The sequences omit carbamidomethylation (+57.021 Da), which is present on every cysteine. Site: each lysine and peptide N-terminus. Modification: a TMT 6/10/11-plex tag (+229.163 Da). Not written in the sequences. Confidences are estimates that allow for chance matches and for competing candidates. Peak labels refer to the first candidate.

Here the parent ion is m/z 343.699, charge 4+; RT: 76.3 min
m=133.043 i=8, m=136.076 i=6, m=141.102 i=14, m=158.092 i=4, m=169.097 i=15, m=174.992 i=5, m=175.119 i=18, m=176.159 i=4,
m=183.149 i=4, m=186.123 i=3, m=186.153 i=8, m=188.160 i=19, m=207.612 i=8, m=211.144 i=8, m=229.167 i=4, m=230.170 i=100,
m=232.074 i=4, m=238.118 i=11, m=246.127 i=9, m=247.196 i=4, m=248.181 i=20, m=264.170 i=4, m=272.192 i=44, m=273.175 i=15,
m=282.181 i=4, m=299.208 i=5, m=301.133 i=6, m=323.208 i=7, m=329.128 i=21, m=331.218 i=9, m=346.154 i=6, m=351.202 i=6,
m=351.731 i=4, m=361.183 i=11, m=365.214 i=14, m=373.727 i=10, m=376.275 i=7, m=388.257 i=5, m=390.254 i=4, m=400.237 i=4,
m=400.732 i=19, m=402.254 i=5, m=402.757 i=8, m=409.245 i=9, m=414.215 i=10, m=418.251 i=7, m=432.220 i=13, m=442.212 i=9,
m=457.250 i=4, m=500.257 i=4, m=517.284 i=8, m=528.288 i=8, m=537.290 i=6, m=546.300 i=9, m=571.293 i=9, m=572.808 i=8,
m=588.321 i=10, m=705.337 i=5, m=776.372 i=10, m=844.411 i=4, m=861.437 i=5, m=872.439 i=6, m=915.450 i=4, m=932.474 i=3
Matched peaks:
175.12,y1
331.22,y2
517.28,y4
588.32,y5
351.20,y6^2+
861.44,y7
932.47,y8
158.09,y1-NH3
500.26,y4-NH3
571.29,y5-NH3
844.41,y7-NH3
915.45,y8-NH3
133.04,immonium C(cam)
230.17,intact tag
First choice: IPACIAGERR [fairly confident]
Modifications: only the fixed ones; Formula: C55[13C]4H103N18[15N]O16S; Theoretical neutral mass: 1370.7655 Da; Bond coverage: 7 of 9; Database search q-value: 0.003; Neutral mass: 1370.767 Da; Order not shown by the fragments: I1-P2, G7-E8

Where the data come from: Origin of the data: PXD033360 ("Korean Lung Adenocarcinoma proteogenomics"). Source species: Homo sapiens. Sample conditions: material: lung tissue; clinical group: never-smoker lung adenocarcinoma without EGFR or ALK alteration; extract: tryptic peptides, high-pH reversed-phase fraction, global proteome; fraction: 8. Proteins were subjected to digestion with trypsin. Instrument: Q Exactive, HCD.